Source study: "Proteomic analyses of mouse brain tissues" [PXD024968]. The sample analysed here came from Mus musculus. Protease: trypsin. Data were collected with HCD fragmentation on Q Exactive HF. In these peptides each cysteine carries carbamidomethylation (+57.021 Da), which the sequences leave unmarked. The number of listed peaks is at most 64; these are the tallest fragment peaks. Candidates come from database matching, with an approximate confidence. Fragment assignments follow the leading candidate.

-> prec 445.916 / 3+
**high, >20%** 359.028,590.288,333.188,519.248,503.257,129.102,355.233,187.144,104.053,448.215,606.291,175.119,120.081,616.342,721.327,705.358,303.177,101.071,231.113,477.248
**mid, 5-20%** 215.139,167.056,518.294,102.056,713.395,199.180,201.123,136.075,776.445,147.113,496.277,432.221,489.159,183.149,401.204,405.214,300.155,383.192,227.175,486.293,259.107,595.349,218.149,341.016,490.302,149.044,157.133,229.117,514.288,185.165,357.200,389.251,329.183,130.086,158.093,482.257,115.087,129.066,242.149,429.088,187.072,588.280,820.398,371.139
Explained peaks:
m/z 101.071: imm Q
m/z 102.056: imm E
m/z 104.053: imm M
m/z 129.102: y_1-H2O
m/z 130.086: y_1-NH3
m/z 136.075: imm Y
m/z 147.113: y_1
m/z 199.180: a_2
m/z 201.123: y_2-NH3
m/z 218.149: y_2
m/z 227.175: b_2
m/z 329.183: y_3-NH3
m/z 355.233: b_3
m/z 405.214: IQY internal
m/z 477.248: y_4
m/z 490.302: a_4
m/z 518.294: b_4
m/z 588.280: y_5-H2O
m/z 606.291: y_5
m/z 705.358: y_6
Candidate: IIQYIVEMQAK (0.99)
Modified residues: none
Chemical formula: C61H102N14O17S
Theoretical neutral mass: 1334.7268 Da
Explained intensity: 31%
Cleavages seen: 8 of 10
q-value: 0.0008
Observed mass: 1334.726 Da
Stretches of unproven order: M8-Q9
Likely co-fragmented peptide: TIEGIVMAADSAR (3+, m/z 445.23): y_1 175.119, b_2 215.139, y_3 333.188, b_4 401.204, y_4 448.215, b_5 514.288, y_5 519.248, y_6 590.288, y_7 721.327, y_8 820.398